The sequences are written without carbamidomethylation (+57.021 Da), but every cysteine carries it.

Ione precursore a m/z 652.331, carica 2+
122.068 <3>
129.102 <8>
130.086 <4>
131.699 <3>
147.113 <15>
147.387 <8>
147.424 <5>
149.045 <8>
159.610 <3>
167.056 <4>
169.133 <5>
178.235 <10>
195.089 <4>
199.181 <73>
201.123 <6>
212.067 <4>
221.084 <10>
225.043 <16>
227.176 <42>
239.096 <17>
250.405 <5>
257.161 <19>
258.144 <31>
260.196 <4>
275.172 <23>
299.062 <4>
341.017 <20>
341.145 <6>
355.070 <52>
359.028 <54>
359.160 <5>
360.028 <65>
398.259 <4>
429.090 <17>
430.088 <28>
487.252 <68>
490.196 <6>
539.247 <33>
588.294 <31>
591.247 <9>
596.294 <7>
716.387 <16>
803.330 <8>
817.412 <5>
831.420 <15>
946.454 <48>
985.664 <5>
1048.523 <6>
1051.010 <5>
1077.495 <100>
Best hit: LLMDDKTPDQK, probability 0.99
Chemical formula: C55H94N14O20S
Explained intensity: 57%
Organism: Trichoplusia ni
Measured neutral mass: 1302.647 Da
Order taken from the database: P8-D9
Assigned peaks: y1-H2O = 129.102 | y1-NH3 = 130.086 | y1 = 147.113 | a2 = 199.181 | b2 = 227.176 | y2-H2O = 257.161 | y2-NH3 = 258.144 | y2 = 275.172 | int(PDQ) = 341.145 | y4 = 487.252 | int(MDDK) = 490.196 | y9 2+ = 539.247 | y5 = 588.294 | y6 = 716.387 | b7 = 817.412 | y7 = 831.420 | y8 = 946.454 | y9 = 1077.495

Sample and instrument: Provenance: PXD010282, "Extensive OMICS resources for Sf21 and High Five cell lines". The study's record names Spodoptera frugiperda and Trichoplusia ni. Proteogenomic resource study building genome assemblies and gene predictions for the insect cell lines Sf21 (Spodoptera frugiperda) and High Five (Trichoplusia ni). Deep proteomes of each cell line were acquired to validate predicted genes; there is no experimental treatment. Sample details: strain: High Five; material: cells; extract: tryptic peptides, high pH reversed-phase prefractionated; method: MaxQuant Andromeda peak list, HCD FTMS. enzyme=trypsin. Charge deconvolution was applied to those fragments whose charge was readable.